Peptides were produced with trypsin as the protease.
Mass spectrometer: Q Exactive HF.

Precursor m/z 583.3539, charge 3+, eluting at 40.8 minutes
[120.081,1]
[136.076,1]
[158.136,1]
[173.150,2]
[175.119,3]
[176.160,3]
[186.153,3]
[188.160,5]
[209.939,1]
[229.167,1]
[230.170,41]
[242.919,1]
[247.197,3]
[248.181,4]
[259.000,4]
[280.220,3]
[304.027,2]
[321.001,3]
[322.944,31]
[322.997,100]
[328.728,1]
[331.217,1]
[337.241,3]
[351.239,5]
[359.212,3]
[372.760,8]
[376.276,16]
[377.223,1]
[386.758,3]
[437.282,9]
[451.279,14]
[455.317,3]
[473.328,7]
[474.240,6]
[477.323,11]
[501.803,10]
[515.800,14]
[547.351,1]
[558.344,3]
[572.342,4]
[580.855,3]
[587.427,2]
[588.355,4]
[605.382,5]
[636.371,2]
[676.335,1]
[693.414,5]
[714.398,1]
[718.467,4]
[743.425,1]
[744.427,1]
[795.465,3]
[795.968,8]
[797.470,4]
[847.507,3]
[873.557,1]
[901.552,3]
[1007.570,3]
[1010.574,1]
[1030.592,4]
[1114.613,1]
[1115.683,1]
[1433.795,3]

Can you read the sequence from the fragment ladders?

Precursor m/z 583.3539 at 3+ works out to 1747.040 Da neutral mass.

y series read C-terminus first; origin at water plus a proton (19.018):
y1 376.276: +357.258 = K(+229.16)
y2 477.323: +101.047 = T
y3 605.382: +128.059 = Q
y4 718.467: +113.085 = L/I
y5 847.507: +129.040 = E
What remains between the final y ion and the whole peptide (MH+)? 900.54 = an unread stretch

Series: b; read from: N-terminus; start: a proton (1.007):
b1 587.427: +586.420 = K(+229.16) with the terminal +229.16
b? 901.552: +314.125 = maybe Q + W; order not shown
b? 1030.592: +129.040 = E

That gives [+229.1629]-K[+229.1629]{314.125}ELQTK[+229.1629]; these steps do not settle the rest. Leu and Ile weigh the same, so both are written L.

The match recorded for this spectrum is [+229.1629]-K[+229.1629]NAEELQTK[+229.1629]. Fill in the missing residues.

NAE accounts for the 314.125 gap (calc. 314.123).
Total: 1747.045 Da calculated, 1747.040 Da from the precursor.

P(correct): 99%
Explained peaks: cleaved tag 230.170 | b2^2 351.239 | y1 376.276 | b3^2 386.758 | b4^2 451.279 | y2 477.323 | b5^2 515.800 | b6^2 572.342 | b1 587.427 | y3-NH3 588.355 | y3 605.382 | b7^2 636.371 | y4 718.467 | y5 847.507 | a4 873.557 | b4 901.552 | b5 1030.592